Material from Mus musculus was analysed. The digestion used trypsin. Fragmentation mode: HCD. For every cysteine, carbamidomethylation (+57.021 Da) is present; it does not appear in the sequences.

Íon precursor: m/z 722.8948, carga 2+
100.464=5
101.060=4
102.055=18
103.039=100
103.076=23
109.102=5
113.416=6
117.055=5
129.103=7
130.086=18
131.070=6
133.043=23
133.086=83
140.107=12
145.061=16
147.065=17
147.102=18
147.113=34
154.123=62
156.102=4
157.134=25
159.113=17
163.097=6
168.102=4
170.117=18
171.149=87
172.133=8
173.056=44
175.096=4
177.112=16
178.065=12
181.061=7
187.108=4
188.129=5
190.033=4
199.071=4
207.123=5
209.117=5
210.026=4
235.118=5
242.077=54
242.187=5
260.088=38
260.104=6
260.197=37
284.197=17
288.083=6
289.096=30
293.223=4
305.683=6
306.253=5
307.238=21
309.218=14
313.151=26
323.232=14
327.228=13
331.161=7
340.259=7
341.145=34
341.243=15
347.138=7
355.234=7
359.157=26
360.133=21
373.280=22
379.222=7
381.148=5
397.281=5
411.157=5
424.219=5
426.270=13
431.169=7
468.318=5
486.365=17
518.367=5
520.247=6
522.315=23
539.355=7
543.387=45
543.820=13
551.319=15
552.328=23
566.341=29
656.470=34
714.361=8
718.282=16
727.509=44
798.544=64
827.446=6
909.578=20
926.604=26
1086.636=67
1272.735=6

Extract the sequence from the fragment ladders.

The uncharged mass of the precursor at m/z 722.8948 (2+) is 1443.775 Da.

The y series is read from the C-terminus and starts from water plus a proton (19.018):
y1 147.113: +128.095 = K
y2 260.197: +113.084 = L/I
y3 373.280: +113.083 = L/I
y4 486.365: +113.085 = L/I
y5 543.387: +57.022 = G
y6 656.470: +113.083 = L/I
y7 727.509: +71.039 = A
y8 798.544: +71.035 = A
y9 926.604: +128.060 = Q
y10 1086.636: +160.032 = C(+57.02)
y 1272.735: +186.099 = a gap that could be W, or S + V
Remainder from the last y ion to MH+: 172.05 = a gap that could be D + G

b series, read from the N-terminus, starting from a proton (1.007):
b 173.056: +172.049 = a gap that could be D + G
b 260.088: +87.032 = S
b 359.157: +99.069 = V
b 718.282: +359.125 = an unassigned stretch

Sequence with mass gaps: {172.049}SVCQAALGLLLK. I and L are not distinguished.

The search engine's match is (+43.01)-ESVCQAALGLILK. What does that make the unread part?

(+43.01)-E weighs 172.048, for the gap of 172.049.
Peptide mass: 1443.776 Da (calculated).

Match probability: 90%
Assignments: [(102.055, "Imm-E"), (129.103, "y1-18"), (130.086, "y1-17"), (133.043, "Imm-C(cam)"), (145.061, "a1"), (147.113, "y1"), (173.056, "b1"), (242.077, "b2-18"), (242.187, "y2-18"), (260.088, "b2"), (260.197, "y2"), (284.197, "int(LGL)"), (331.161, "a3"), (340.259, "int(LIL)"), (341.145, "b3-18"), (347.138, "int(SVC)"), (355.234, "int(ALGL)"), (359.157, "b3"), (360.133, "int(CQA)"), (373.280, "y3"), (397.281, "int(LGLI)"), (431.169, "int(CQAA)"), (486.365, "y4"), (543.387, "y5"), (543.820, "y10^2"), (656.470, "y6"), (718.282, "b6"), (727.509, "y7"), (798.544, "y8"), (909.578, "y9-17"), (926.604, "y9"), (1086.636, "y10"), (1272.735, "y12")]